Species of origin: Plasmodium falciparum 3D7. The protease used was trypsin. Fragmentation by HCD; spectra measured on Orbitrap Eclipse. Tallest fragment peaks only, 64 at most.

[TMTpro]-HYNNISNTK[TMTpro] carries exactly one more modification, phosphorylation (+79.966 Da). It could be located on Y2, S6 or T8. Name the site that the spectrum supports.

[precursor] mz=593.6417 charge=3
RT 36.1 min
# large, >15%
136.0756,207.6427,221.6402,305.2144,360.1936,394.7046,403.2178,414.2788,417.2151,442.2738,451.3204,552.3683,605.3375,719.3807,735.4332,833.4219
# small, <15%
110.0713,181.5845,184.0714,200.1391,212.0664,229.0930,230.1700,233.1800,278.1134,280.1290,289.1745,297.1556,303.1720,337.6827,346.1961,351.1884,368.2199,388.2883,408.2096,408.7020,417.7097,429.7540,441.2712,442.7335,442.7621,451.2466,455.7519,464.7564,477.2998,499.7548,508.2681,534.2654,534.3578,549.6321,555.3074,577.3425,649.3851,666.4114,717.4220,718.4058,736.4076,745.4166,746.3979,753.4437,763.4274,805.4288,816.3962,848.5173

The modification is on S6: [TMTpro]-HYNNIS[Phospho]NTK[TMTpro]. Compatible with y2 at 552.3683 and y3 at 666.4114: S6. Not compatible: T8. Modification at S6 explains b3++ at 360.1936, b4++ at 417.2151 and b2 at 605.3375; modification at Y2 does not.

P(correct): 99%
Ion assignments: 442.2738 b1, 360.1936 b3++, 136.0756 immonium Y, 417.2151 b4++, 451.3204 y1, 414.2788 a1, 552.3683 y2, 735.4332 y4-H3PO4, 305.2144 cleaved tag, 605.3375 b2, 833.4219 b4, 719.3807 b3, 221.6402 b1++, 303.1720 b2++, 408.7020 b4-NH3++, 666.4114 y3, 577.3425 a2, 110.0713 immonium H, 278.1134 internal YN, 848.5173 y5-H3PO4, 464.7564 b5-H2O++, 816.3962 b4-NH3, 649.3851 y3-NH3, 534.3578 y2-H2O, 408.2096 b4-H2O++, 368.2199 y4-H3PO4++, 508.2681 b6-H3PO4++, 351.1884 b3-H2O++, 229.0930 internal NN, 805.4288 a4